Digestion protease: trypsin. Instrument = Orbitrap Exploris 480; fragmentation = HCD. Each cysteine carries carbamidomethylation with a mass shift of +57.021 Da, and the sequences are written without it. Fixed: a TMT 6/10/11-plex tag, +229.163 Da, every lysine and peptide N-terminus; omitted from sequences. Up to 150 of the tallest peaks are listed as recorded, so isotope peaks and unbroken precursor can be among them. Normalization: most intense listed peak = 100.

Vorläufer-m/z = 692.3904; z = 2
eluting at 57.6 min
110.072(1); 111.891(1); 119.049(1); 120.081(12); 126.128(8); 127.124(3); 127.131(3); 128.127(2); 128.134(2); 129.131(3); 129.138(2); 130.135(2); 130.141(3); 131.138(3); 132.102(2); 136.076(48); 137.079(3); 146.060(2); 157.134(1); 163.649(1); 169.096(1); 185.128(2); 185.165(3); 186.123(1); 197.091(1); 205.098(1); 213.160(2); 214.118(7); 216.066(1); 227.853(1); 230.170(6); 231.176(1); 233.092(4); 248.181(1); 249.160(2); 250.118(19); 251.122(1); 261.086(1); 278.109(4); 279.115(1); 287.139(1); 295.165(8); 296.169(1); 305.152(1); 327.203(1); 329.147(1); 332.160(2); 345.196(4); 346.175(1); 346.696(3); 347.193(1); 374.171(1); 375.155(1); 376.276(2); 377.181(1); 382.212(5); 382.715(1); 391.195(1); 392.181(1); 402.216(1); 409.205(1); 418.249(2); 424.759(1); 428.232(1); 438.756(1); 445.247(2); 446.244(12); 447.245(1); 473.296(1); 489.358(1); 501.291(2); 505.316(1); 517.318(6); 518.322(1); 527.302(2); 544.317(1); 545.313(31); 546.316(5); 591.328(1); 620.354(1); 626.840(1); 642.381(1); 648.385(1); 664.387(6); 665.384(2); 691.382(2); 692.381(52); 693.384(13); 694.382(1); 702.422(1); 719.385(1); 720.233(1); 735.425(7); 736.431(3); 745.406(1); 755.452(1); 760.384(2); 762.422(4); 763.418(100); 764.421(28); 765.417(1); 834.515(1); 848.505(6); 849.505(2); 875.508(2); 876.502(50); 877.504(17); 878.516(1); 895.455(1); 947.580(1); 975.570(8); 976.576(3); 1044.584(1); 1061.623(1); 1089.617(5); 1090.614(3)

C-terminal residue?
L/I, that is, leucine or isoleucine.

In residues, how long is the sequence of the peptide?
Length: 10 residues.

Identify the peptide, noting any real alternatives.
1) DTVFALVNYI [0.99]

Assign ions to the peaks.
120.081 = Imm-F; 126.128 = reporter ion; 127.124 = reporter ion; 127.131 = reporter ion; 128.127 = reporter ion; 128.134 = reporter ion; 129.131 = reporter ion; 129.138 = reporter ion; 130.135 = reporter ion; 130.141 = reporter ion; 131.138 = reporter ion; 132.102 = y1; 136.076 = Imm-Y; 137.079 = Imm-Y 13C; 157.134 = int AL-CO; 185.128 = int AL; 185.165 = int LV-CO; 186.123 = int VN-CO; 213.160 = int LV; 214.118 = int VN; 230.170 = intact tag; 231.176 = intact tag 13C; 295.165 = y2; 296.169 = y2 13C; 327.203 = int LVN; 345.196 = b1; 377.181 = int VNY; 391.195 = y3-H2O; 392.181 = y3-NH3; 409.205 = y3; 418.249 = a2; 428.232 = b2-H2O; 446.244 = b2; 447.245 = b2 13C; 517.318 = a3; 518.322 = a3 13C; 527.302 = b3-H2O; 545.313 = b3; 546.316 = b3 13C; 735.425 = a5; 736.431 = a5 13C; 745.406 = b5-H2O; 763.418 = b5; 764.421 = b5 13C; 765.417 = b5 13C2; 848.505 = a6; 849.505 = a6 13C; 876.502 = b6; 877.504 = b6 13C; 947.580 = a7; 975.570 = b7; 976.576 = b7 13C; 1061.623 = a8; 1089.617 = b8; 1090.614 = b8 13C

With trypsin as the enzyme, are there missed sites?
There are none.

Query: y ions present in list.
y1, y2 and y3.

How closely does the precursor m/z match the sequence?
The m/z calculates to 692.3897, so the error is +1.0 ppm.

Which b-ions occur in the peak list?
b1, b2, b3, b5, b6, b7 and b8.